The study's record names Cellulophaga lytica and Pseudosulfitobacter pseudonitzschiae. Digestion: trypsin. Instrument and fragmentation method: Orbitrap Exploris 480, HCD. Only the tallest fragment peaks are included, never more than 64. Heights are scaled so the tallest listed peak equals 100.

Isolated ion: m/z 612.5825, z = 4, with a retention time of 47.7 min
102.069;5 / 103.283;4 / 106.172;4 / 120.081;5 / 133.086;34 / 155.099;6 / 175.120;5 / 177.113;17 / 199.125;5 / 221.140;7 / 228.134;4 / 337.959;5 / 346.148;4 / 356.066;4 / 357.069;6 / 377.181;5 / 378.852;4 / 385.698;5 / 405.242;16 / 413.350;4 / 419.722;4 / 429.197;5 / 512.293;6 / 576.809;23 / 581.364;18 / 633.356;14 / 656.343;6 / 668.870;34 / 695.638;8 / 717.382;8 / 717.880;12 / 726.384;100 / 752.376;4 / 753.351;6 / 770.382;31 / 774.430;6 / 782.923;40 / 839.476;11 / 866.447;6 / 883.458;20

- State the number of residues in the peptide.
  The peptide is 22 residues long.

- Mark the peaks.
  {"175.120": "y1", "228.134": "IN internal", "377.181": "b8-17^2", "385.698": "b8^2", "405.242": "y6^2", "429.197": "DALE internal", "512.293": "y8^2", "576.809": "y9^2", "581.364": "y4", "633.356": "y10^2", "656.343": "b7", "668.870": "y11^2", "717.382": "y12-18^2", "717.880": "y12-17^2", "726.384": "y12^2", "752.376": "b8-18", "753.351": "b8-17", "770.382": "b8", "782.923": "y13^2", "839.476": "y14^2", "866.447": "b9-17", "883.458": "b9"}

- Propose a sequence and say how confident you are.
  * DGNGKAINILDALEVDLDHLRR	99%

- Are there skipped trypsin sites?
  2 missed, following K5 and R21.

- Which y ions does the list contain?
  y1, y4, y6, y8, y9, y10, y11, y12, y13 and y14.

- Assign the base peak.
  m/z 726.384 = y12^2; the last 12 residues (DALEVDLDHLRR), charge 2+.